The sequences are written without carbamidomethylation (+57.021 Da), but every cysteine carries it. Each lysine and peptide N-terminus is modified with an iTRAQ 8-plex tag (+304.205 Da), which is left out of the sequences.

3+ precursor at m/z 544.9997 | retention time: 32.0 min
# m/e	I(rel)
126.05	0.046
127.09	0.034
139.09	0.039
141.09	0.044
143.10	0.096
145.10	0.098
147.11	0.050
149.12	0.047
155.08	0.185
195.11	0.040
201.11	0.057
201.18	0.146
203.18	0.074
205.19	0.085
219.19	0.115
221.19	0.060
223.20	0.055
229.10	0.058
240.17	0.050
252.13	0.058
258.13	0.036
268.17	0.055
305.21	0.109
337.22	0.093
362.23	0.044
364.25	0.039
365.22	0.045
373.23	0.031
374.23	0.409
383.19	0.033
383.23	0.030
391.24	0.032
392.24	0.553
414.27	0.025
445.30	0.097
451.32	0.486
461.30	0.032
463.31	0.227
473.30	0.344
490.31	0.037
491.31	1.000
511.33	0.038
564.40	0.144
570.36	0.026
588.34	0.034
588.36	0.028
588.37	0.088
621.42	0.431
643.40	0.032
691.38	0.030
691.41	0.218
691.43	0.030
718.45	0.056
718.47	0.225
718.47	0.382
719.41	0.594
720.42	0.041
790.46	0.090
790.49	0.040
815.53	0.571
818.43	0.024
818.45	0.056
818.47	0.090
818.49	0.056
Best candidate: SVPMVPPGIK - near certain
Elemental formula: C61[13C]14H129N17[15N]2O18S
Calculated monoisotopic mass: 1631.9894 Da
Cleavages seen: 9 of 9
Protein match: Lumican (LUM, A0ABI7X631)
Protein positions: 61-70
Species: Felis catus
Neutral mass: 1631.977 Da
Stretches of unproven order: none
Labelled peaks: 491.31 -> b2, 719.41 -> b4, 815.53 -> y5, 392.24 -> b1, 451.32 -> y1, 621.42 -> y3, 718.47 -> y4, 473.30 -> b2-H2O, 463.31 -> a2, 691.41 -> a4, 155.08 -> internal PG, 564.40 -> y2, 818.47 -> b5, 588.37 -> b3, 229.10 -> internal PM, 252.13 -> internal PPG, 201.11 -> internal PM-CO, 268.17 -> internal PGI, 365.22 -> internal PPGI, 195.11 -> internal PP, 364.25 -> a1, 127.09 -> internal PG-CO, 570.36 -> b3-H2O

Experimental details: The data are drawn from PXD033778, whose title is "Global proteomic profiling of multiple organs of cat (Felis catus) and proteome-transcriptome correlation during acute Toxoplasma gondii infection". Species sampled: Felis catus. The sample: time: 7 days post-infection. Proteolytic enzyme: trypsin. For these measurements the instrument was TripleTOF 5600.